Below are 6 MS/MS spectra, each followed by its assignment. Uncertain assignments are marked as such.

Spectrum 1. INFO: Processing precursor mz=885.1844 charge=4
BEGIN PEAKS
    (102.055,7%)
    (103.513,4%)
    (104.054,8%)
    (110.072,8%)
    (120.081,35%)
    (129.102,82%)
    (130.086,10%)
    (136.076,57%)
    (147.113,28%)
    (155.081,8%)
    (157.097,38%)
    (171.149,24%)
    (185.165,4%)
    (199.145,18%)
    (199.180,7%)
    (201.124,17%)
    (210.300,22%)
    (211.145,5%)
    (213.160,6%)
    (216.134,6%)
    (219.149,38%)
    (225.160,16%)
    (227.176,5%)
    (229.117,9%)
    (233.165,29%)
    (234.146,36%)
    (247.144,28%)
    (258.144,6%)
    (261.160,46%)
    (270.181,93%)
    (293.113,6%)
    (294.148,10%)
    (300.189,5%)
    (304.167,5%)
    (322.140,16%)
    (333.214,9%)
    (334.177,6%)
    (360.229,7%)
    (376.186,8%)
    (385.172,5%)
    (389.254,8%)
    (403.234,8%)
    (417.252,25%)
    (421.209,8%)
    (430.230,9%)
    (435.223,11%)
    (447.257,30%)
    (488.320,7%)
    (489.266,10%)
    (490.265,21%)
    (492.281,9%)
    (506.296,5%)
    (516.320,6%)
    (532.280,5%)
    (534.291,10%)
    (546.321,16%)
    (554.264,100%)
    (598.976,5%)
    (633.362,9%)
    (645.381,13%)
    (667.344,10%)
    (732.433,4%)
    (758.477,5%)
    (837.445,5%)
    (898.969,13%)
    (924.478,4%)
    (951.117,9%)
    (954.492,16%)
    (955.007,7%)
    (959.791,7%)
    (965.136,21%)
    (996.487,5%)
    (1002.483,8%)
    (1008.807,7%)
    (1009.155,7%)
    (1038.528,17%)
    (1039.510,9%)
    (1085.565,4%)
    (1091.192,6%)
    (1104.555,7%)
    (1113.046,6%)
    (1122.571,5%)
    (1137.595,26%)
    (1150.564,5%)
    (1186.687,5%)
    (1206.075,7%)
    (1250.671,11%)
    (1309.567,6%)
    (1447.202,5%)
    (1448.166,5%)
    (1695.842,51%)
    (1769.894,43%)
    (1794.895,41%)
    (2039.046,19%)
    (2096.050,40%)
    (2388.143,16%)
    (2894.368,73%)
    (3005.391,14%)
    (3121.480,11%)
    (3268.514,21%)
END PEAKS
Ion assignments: y(1) at 147.113, y(2) at 234.146, y(3) at 333.214, y(4) at 447.257, y(5) at 546.321, y(6) at 645.381, y(7) at 758.477, y(15) at 1695.842, y(16) at 1794.895, y(16)^3 at 598.976, y(17)^2 at 954.492, y(18) at 2039.046, y(19) at 2096.050, y(20)^2 at 1113.046, y(21) at 2388.143, y(28) at 3121.480, y(29) at 3268.514, b(2) at 157.097, b(3) at 270.181, b(4) at 417.252, b(5) at 516.320, b(6) at 667.344, b(11) at 1150.564, b(26)^2 at 1447.202, b(26)^3 at 965.136, y(1)-NH3 at 130.086, y(2)-H2O at 216.134, y(4)-NH3 at 430.230, y(10)-NH3 at 1085.565, y(19)-H2O^2 at 1039.510, y(20)-NH3^2 at 1104.555, y(27)-NH3 at 3005.391, a(2) at 129.102, a(4) at 389.254, a(5) at 488.320, int PG at 155.081, int VV-CO at 171.149, int VI-CO at 185.165, int VV at 199.145, int EV-CO at 201.124, int VI at 213.160, int FV-CO at 219.149, int EV at 229.117, int IF-CO at 233.165, int FV at 247.144, int IF at 261.160, int YE at 293.113, int VIF at 360.229, int PGTE at 385.172, imm E at 102.055, imm M at 104.054, imm H at 110.072, imm F at 120.081, imm Y at 136.076
Likeliest peptide: GVIFVEPGTEVYEGMIVGEHNRDNDLVVNVSK, carrying a sodium ion in place of a proton (+21.982 Da) at an undetermined site, highly likely, 90%

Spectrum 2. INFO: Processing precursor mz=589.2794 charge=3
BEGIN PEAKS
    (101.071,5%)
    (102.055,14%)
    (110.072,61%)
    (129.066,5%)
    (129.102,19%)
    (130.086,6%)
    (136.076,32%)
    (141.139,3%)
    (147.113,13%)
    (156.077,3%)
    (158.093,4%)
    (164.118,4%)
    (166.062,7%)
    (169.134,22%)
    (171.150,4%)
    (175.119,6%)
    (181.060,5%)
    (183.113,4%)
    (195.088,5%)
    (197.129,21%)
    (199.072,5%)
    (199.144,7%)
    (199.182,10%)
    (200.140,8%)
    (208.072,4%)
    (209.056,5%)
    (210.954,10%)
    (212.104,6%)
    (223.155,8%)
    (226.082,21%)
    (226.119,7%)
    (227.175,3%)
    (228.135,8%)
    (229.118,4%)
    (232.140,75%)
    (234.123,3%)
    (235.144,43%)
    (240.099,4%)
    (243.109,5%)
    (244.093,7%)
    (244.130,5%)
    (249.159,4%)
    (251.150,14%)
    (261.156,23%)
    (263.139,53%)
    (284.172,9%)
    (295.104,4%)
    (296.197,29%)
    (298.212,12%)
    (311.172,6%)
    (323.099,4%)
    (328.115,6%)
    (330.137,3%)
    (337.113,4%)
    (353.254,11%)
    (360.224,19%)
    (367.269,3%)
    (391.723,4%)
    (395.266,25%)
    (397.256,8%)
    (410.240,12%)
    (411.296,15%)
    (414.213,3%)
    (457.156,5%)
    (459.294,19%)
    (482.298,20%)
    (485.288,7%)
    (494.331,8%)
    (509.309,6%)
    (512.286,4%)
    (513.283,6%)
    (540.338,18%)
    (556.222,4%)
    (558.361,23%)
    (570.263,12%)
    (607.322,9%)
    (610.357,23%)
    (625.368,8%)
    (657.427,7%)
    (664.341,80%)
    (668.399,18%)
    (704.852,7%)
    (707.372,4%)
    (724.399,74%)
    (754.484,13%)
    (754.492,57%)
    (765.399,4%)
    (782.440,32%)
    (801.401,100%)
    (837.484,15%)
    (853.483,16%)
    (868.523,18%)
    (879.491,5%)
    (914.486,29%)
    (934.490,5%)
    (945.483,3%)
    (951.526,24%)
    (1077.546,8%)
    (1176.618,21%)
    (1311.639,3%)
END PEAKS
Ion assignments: y(1) at 147.113, y(2) at 284.172, y(3) at 397.256, y(4) at 512.286, y(5) at 625.368, y(7) at 853.483, y(11) at 1311.639, y(12)^2 at 704.852, b(2) at 244.093, y(1)-H2O at 129.102, y(1)-NH3 at 130.086, b(2)-H2O at 226.082, a(1) at 102.055, a(3) at 330.137, imm H at 110.072
Likeliest peptide: ENNPN(deam)DEVVELDLHK, highly likely, 85%; alternatively something unlisted, less likely, 15%
Error: -0.1 ppm
Stretches of unproven order: E1-N2, N5-V8, V9-E10

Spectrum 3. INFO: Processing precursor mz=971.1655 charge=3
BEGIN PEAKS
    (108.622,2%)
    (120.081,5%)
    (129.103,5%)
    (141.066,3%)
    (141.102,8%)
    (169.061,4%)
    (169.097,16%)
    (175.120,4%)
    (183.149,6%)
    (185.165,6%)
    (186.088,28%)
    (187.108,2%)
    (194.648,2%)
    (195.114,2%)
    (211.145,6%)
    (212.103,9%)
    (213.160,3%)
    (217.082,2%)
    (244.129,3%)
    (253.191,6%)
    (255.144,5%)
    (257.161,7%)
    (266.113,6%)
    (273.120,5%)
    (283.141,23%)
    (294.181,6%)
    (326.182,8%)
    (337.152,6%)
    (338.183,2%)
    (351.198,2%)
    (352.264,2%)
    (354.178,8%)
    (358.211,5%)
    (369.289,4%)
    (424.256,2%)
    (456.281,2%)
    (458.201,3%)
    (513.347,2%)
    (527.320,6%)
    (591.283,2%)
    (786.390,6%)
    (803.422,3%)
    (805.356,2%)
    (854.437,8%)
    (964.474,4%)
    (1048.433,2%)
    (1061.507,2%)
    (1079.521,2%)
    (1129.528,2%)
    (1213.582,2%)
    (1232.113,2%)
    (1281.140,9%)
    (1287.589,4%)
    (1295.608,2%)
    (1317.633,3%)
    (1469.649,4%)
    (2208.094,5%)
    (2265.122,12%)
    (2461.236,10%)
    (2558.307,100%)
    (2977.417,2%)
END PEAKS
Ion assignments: y(1) at 175.120, y(10) at 1287.589, y(20) at 2208.094, y(21) at 2265.122, y(23) at 2461.236, y(24) at 2558.307, b(2) at 186.088, b(3) at 283.141, b(4) at 354.178, b(2)-NH3 at 169.061, b(3)-NH3 at 266.113, b(4)-NH3 at 337.152, a(3) at 255.144, a(4) at 326.182, int PA-CO at 141.102, int PA at 169.097, int PP at 195.114, int NP at 212.103, int PPV at 294.181, imm F at 120.081
Likeliest peptide: ANPAPPVGPALGQAGVNIMGFC[+71.0371]KE[+14.0157]FNAR, less likely, 35%; alternatively something unlisted, more likely than not, 65%

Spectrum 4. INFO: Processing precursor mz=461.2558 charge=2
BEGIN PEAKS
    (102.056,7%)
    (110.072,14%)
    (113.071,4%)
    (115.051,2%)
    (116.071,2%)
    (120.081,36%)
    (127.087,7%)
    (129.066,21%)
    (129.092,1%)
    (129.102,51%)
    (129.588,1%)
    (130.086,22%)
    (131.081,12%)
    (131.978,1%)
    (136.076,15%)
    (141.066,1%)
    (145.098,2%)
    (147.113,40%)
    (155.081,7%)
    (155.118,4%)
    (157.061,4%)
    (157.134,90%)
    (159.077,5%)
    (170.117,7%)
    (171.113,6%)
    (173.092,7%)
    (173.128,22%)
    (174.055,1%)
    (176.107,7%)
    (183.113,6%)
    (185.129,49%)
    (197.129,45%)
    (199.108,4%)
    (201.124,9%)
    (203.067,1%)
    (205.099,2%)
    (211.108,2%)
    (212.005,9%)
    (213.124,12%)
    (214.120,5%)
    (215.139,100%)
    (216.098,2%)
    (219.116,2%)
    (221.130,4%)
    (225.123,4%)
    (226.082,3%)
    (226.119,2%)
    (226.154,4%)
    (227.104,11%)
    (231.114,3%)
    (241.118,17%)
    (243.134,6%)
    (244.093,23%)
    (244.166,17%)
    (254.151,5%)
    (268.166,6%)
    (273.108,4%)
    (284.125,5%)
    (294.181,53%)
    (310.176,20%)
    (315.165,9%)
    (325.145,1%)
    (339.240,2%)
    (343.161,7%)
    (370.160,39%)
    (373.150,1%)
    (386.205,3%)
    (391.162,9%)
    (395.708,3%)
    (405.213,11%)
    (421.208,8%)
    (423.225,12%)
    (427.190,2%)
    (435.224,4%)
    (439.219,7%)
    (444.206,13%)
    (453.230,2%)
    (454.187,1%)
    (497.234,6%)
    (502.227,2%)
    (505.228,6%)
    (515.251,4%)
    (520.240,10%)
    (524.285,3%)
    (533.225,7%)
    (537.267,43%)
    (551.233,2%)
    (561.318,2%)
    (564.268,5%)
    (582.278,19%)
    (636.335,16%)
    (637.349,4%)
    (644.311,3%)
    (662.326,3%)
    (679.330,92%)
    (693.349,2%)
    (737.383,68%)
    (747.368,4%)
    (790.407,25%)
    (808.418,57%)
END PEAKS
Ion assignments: y(1) at 147.113, y(2) at 294.181, y(3) at 423.225, y(4) at 537.267, y(5) at 636.335, y(6) at 737.383, y(7) at 808.418, b(2) at 185.129, y(1)-H2O at 129.102, y(1)-NH3 at 130.086, y(3)-H2O at 405.213, y(4)-NH3 at 520.240, y(7)-H2O at 790.407, y(7)-H2O^2 at 395.708, b(3)-H2O at 268.166, a(2) at 157.134, int TVN at 315.165, int VNE at 343.161, int NEF-H2O at 373.150, int ATVN at 386.205, int NEF at 391.162, int TVNE at 444.206, imm E at 102.056, imm F at 120.081
Likeliest peptide: IATVNEFK, almost certain, 99%
Error: +0.3 ppm
Stretches of unproven order: none

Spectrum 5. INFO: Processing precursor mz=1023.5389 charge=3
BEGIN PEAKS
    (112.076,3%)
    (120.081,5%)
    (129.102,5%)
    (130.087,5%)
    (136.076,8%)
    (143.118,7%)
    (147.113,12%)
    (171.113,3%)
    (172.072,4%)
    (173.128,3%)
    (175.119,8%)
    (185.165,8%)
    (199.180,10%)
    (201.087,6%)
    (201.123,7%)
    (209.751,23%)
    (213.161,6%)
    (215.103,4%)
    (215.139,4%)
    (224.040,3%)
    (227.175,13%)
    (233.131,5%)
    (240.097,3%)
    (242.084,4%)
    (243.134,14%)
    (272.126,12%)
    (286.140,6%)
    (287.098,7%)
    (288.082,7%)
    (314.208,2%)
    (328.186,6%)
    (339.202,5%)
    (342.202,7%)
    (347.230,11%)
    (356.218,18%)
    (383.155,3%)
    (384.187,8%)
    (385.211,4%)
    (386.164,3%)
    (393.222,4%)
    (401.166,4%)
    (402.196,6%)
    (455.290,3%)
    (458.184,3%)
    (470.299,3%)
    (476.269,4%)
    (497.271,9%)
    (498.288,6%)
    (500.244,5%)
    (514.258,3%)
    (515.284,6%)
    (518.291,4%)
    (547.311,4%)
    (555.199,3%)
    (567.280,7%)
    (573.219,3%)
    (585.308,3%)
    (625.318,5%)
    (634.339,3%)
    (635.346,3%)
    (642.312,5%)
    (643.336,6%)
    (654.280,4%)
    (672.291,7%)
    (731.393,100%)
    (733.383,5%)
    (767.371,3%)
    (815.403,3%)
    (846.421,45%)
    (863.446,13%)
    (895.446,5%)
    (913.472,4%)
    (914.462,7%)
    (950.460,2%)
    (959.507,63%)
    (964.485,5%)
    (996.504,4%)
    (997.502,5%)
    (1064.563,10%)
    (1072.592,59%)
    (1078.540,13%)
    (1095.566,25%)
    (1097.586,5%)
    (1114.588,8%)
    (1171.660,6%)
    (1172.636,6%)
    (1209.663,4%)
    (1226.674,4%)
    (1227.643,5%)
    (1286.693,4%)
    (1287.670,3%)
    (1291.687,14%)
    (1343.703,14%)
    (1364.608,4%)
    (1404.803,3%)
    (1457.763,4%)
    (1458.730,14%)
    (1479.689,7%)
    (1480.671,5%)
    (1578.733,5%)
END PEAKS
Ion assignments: y(1) at 147.113, y(3) at 347.230, y(4) at 476.269, y(5) at 547.311, y(6) at 634.339, y(7) at 731.393, y(8) at 846.421, y(9) at 959.507, y(10) at 1072.592, y(11) at 1171.660, y(12) at 1286.693, y(13) at 1343.703, y(14) at 1458.730, b(5) at 402.196, b(6) at 515.284, b(7) at 643.336, b(10) at 913.472, b(13) at 1226.674, y(1)-H2O at 129.102, y(1)-NH3 at 130.087, y(17)-H2O^2 at 863.446, b(5)-H2O at 384.187, b(6)-H2O at 497.271, b(7)-H2O at 625.318, b(10)-H2O at 895.446, b(11)-H2O at 996.504, b(11)-NH3 at 997.502, b(12)-H2O at 1095.566, b(13)-NH3 at 1209.663, int GI-CO at 143.118, int GI at 171.113, int NG at 172.072, int VT-CO at 173.128, int VI-CO at 185.165, int II-CO at 199.180, int AE at 201.087, int VT at 201.123, int VI at 213.161, int VD at 215.103, int TI at 215.139, int II at 227.175, int VDG at 272.126, int DGI at 286.140, int N(deam)GD at 288.082, int TVI at 314.208, int IVD at 328.186, int IID at 342.202, int IVDG at 385.211, int DGIN(deam) at 401.166
Likeliest peptide: AATGTIQNGVTVIVDGIN(deam)GDVIIDPSAETVK, about even, 50%; alternatively AATGTIQN(deam)GVTVIVDGINGDVIIDPSAETVK, about even, 45%
The peaks do not settle the modification site.

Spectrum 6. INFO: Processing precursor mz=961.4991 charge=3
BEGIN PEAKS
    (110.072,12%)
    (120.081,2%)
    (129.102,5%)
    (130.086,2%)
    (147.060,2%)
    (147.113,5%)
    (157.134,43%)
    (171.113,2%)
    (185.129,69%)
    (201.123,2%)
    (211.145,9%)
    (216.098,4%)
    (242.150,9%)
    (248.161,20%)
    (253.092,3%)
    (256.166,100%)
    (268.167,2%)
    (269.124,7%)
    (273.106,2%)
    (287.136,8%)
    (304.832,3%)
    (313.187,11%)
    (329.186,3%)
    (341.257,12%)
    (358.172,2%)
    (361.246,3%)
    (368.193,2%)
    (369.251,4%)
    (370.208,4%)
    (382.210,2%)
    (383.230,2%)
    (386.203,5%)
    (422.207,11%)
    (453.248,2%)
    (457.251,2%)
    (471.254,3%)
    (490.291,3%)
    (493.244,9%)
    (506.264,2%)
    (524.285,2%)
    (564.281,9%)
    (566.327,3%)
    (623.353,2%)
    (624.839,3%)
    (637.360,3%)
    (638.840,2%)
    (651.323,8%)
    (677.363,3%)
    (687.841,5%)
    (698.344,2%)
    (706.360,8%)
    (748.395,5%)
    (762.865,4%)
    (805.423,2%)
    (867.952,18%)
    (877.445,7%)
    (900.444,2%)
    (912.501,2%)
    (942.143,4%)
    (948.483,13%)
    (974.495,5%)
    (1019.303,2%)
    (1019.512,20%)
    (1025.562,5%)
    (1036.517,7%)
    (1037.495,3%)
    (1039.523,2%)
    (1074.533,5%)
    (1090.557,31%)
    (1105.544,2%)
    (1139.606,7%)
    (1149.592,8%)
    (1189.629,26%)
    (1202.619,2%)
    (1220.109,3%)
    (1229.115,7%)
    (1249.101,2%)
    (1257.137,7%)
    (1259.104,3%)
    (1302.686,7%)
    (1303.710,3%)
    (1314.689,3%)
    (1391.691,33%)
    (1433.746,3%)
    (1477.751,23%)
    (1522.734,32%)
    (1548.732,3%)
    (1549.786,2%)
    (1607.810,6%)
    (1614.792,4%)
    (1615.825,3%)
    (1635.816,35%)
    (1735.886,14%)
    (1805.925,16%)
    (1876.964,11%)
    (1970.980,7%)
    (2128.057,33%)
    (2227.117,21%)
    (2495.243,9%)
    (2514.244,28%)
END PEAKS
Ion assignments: y(1) at 147.113, y(2) at 248.161, y(3) at 361.246, y(4) at 490.291, y(6) at 706.360, y(7) at 805.423, y(9)^2 at 524.285, y(13) at 1477.751, y(14) at 1614.792, y(16)^2 at 900.444, y(20) at 2128.057, y(21) at 2227.117, y(22)^2 at 1149.592, y(25)^2 at 1257.137, b(2) at 185.129, b(3) at 256.166, b(4) at 369.251, b(11) at 912.501, y(1)-H2O at 129.102, y(1)-NH3 at 130.086, y(17)-NH3^2 at 948.483, y(21)-NH3^2 at 1105.544, y(24)-NH3^2 at 1220.109, y(25)-H2O at 2495.243, b(7)-H2O at 566.327, b(8)-H2O at 637.360, a(2) at 157.134, a(4) at 341.257, int IG at 171.113, int GGT at 216.098, int AIG at 242.150, int GGTA at 287.136, int TGIN at 386.203, imm H at 110.072, imm F at 120.081
Likeliest peptide: ALAIGGTAVGTGINAHPEFGELVSEEITK selected as M+1, about even, 60%; alternatively ALAIGGTAVGTGIN(deam)AHPEFGELVSEEITK, less likely, 20%; alternatively something unlisted, less likely, 20%
The 1 Da shift has two readings: isotope or deamidation.

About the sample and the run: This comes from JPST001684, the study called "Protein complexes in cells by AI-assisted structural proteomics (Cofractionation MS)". The analysed material came from Bacillus subtilis subsp. subtilis str. 168. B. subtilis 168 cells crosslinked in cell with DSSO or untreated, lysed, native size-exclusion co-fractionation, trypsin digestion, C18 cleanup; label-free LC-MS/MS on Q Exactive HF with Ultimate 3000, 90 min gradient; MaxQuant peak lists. Cleaved with trypsin.